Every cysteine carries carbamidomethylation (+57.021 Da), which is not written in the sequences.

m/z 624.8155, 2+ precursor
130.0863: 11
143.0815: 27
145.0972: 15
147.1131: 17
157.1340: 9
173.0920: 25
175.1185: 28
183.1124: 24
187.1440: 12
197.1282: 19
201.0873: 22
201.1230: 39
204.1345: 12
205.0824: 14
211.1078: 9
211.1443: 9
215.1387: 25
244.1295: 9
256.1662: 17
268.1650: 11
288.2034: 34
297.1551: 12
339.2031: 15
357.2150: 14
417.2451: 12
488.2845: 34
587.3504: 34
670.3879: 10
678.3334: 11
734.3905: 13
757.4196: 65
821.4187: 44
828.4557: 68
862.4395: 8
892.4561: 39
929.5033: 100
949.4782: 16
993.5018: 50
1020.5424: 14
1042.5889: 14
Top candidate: AEVSAITEAAMR (prob. 0.90)
PTMs: none
Elemental formula: C51H89N15O19S
Monoisotopic mass: 1247.6180 Da
Intensity explained: 12%
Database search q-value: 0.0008
Species: Cupriavidus metallidurans
Order taken from the database: A1-E2, A5-I6, T7-M11
Annotated peaks: {"175.1185": "y1 +R", "678.3334": "y6", "862.4395": "y8 +AI", "949.4782": "y9 +S", "201.0873": "b2 +AE", "173.0920": "a2"}

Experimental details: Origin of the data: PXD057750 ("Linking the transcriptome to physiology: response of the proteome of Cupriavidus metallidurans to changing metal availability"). The sample was prepared from Cupriavidus metallidurans CH34. Recorded for this sample: medium: Tris-buffered mineral salt medium with sodium gluconate. Protease for the digest: trypsin. Recorded with HCD fragmentation (instrument: Orbitrap Exploris 480).